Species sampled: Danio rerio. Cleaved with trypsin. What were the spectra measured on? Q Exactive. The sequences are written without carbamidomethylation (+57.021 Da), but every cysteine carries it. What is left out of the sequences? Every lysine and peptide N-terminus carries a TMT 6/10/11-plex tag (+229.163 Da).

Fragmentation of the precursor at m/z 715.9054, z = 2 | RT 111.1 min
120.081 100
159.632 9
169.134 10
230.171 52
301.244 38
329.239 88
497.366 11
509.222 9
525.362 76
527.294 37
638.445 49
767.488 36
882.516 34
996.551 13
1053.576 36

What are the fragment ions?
[(120.081, "imm. F"), (230.171, "cleaved tag"), (301.244, "a1"), (329.239, "b1"), (497.366, "a3"), (525.362, "b3"), (638.445, "b4"), (767.488, "b5"), (882.516, "b6"), (996.551, "b7"), (1053.576, "b8")]

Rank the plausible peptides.
1. VPVLEDNGFVL | 0.99